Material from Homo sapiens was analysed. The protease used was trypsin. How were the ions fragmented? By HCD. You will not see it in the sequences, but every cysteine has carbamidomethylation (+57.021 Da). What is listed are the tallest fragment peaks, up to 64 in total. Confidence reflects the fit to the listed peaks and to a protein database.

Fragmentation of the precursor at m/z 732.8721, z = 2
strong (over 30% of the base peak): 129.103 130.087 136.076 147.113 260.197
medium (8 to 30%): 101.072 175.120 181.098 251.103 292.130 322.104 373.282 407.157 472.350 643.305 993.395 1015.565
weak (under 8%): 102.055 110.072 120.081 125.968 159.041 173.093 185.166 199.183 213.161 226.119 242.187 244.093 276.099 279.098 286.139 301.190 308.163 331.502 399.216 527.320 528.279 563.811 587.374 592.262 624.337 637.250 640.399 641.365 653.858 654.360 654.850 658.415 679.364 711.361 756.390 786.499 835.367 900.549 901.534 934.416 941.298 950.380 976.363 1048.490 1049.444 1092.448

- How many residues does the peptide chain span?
  The peptide is 12 residues long.

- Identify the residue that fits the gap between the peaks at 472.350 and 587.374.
  Observed difference: 115.024. Matching residue: aspartate (D). Residue mass: 115.027.

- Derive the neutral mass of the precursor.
  The expression (m/z − 1.00728) × 2 evaluates to 1463.730 Da.

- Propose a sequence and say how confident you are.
  * (+43.01)-DYQDNKADVILK - confident

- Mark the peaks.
  immonium Q at 101.07 | y1-H2O at 129.10 | y1-NH3 at 130.09 | immonium Y at 136.08 | y1 at 147.11 | b1 at 159.04 | int. VI-CO at 185.17 | int. VI at 213.16 | y2-H2O at 242.19 | int. QD at 244.09 | y2 at 260.20 | int. ADV at 286.14 | int. YQ at 292.13 | b2 at 322.10 | y3 at 373.28 | int. YQD at 407.16 | y4 at 472.35 | y10-NH3++ at 563.81 | y5 at 587.37 | y6-H2O at 640.40 | y11++ at 653.86 | y11++ isotope at 654.36 | y6 at 658.42 | y7 at 786.50 | y8 at 900.55 | b8-NH3 at 976.36 | b8 at 993.40 | y9 at 1015.57 | b9 at 1092.45

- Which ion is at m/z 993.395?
  The ion at m/z 993.395 is b8, corresponding to the first 8 residues (DYQDNKAD), charge 1+.

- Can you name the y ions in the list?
  y1, y2, y3, y4, y5, y6, y7, y8, y9 and y11.

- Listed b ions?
  b1, b2, b8 and b9.